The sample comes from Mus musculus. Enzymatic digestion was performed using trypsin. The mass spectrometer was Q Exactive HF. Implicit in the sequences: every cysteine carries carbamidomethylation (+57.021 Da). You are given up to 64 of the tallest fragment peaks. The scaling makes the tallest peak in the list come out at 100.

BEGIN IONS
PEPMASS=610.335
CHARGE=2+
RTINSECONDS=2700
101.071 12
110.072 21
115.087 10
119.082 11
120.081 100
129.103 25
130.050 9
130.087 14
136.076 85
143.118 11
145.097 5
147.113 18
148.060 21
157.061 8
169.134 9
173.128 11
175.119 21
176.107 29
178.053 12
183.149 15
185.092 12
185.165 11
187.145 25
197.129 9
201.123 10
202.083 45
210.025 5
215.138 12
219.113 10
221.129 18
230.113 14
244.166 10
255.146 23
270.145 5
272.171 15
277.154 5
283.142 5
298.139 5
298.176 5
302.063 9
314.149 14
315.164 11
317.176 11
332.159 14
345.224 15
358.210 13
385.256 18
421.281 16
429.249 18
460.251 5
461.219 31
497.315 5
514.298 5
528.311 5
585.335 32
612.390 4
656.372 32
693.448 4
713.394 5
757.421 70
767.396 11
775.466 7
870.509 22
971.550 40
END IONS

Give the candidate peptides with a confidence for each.
FTTLTAAELPR
Confidence: 0.99

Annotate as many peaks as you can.
120.08 immonium F, 757.42 y7, 971.55 y9, 656.37 y6, 585.34 y5, 255.15 y2-17, 870.51 y8, 175.12 y1, 221.13 a2, 385.26 y3, 272.17 y2, 332.16 b3-18, 514.30 y4

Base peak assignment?
The peak at m/z 120.081 is the ion immonium F, which here means the immonium ion of phenylalanine.